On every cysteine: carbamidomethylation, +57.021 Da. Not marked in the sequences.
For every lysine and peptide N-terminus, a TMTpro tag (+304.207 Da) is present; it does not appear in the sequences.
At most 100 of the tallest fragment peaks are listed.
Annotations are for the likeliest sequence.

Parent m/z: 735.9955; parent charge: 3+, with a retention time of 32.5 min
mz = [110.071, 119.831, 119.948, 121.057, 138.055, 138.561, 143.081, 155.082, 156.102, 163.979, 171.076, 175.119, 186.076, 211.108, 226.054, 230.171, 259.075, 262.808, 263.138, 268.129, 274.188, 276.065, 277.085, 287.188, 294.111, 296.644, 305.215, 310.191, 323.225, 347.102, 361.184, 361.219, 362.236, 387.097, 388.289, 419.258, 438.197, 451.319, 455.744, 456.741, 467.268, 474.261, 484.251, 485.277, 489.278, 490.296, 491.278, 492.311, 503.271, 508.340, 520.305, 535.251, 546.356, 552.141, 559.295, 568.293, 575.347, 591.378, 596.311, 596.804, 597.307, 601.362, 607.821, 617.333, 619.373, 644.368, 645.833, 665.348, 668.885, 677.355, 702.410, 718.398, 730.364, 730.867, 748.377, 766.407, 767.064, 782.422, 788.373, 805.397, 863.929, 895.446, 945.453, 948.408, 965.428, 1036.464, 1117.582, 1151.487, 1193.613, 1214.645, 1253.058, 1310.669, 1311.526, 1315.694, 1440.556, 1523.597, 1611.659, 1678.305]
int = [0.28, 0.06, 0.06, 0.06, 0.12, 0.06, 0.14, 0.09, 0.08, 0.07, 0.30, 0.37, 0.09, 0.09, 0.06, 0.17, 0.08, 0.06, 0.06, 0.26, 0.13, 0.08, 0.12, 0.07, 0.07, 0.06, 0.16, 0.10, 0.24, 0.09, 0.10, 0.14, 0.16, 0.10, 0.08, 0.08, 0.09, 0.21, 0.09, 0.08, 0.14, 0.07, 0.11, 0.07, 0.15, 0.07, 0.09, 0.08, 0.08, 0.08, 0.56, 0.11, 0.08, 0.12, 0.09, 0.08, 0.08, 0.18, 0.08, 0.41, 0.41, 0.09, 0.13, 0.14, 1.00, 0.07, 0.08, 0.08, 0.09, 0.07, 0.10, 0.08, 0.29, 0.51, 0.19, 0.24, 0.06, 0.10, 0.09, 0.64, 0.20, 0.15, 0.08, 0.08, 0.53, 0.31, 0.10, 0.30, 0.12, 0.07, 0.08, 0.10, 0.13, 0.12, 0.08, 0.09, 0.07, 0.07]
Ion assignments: 175.119 y1, 274.188 y2, 361.219 y3, 489.278 y4, 617.333 y5, 748.377 y6, 805.397 y7, 965.428 y8, 1036.464 y9, 1151.487 y10, 1311.526 y11, 1440.556 y12, 419.258 b1, 520.305 b2, 619.373 b3, 766.407 b4, 895.446 b5, 730.364 y6-H2O, 788.373 y7-NH3, 948.408 y8-NH3, 1523.597 y13-CH4SO, 601.362 b3-H2O, 702.410 b4-CH4SO, 492.311 a2, 591.378 a3, 259.075 int(M[Oxidation]E-H2O), 276.065 int(CD), 277.085 int(M[Oxidation]E), 347.102 int(CDA), 552.141 int(M[Oxidation]ECD), 305.215 cleaved tag
Likeliest peptide: NTVM[Oxidation]ECDACGMQQSVR (confidence 0.99)
Monoisotopic mass: 2204.9607 Da | Mass error: +1.8 ppm | Share of listed intensity explained: 46% | Backbone bonds with an ion: 15 of 15

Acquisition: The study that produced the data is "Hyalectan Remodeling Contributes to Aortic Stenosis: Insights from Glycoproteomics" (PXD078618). The sample originates from Homo sapiens. Experimental condition: material: aortic valve leaflet; extract: guanidine HCl extract, glycopeptide enriched (HILIC-Z); multiplexed groups: control valve, noncalcified and calcified regions of diseased valve, pooled reference. Enzyme: trypsin. Fragmentation: HCD; instrument: Orbitrap Ascend.